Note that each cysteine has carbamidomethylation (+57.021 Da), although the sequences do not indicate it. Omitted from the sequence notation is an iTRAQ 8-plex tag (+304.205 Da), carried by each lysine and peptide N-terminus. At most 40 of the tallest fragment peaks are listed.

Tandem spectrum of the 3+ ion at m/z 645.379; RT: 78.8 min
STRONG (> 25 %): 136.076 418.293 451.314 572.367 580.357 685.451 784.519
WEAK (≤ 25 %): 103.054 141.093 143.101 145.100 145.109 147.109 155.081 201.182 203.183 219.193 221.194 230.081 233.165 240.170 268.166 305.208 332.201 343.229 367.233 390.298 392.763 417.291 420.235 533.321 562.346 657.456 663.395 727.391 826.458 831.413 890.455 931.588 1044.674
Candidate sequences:
* LPGLVFLYM(ox)EK (99%)
Theoretical neutral mass: 1933.1208 Da
Share of listed intensity explained: 72%
Bond coverage: 9 of 10
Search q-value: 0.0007
Protein match: Prolargin (PRELP, P51888)
Residues: 149-159
Organism: Homo sapiens
Observed mass: 1933.115 Da
Order not fixed by the main ion series: P2-G3
Annotation: 451.314 is y1, 580.357 is y2, 727.391 is y3, 890.455 is y4, 418.293 is b1, 572.367 is b3, 685.451 is b4, 784.519 is b5, 931.588 is b6, 1044.674 is b7, 562.346 is y2-H2O, 663.395 is y3-CH4SO, 826.458 is y4-CH4SO, 390.298 is a1, 657.456 is a4, 155.081 is internal-PG, 268.166 is internal-PGL, 367.233 is internal-PGLV, 136.076 is immonium Y, 305.208 is whole tag

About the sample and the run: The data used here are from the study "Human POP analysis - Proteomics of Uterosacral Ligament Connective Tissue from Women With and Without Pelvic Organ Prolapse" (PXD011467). The sample originates from Homo sapiens. Sample conditions: material: uterosacral ligament connective tissue. The protease here was trypsin. Data were collected on Q Exactive.